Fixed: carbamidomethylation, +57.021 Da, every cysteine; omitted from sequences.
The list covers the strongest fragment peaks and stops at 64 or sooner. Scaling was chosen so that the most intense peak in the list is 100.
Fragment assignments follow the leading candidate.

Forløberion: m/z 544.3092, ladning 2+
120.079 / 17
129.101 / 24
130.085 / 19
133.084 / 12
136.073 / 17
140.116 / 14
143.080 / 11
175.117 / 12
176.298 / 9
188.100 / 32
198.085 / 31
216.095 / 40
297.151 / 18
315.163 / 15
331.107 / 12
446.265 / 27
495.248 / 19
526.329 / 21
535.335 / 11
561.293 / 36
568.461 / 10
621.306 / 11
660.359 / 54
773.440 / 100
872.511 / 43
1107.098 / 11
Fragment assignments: 773.440 is y7, 660.359 is y6, 872.511 is y8, 216.095 is b2, 561.293 is y5, 188.100 is a2, 198.085 is b2-H2O, 446.265 is y4, 297.151 is b3-H2O, 315.163 is b3, 175.117 is y1
Candidates, best first:
- NTVLVDAISR - 70%
- NTVLVDALSR - 30%
Observed mass: 1086.604 Da

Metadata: The sample: organism: Nicotiana benthamiana. The protease here was trypsin. Acquisition details: instrument Orbitrap Exploris 480, fragmentation HCD.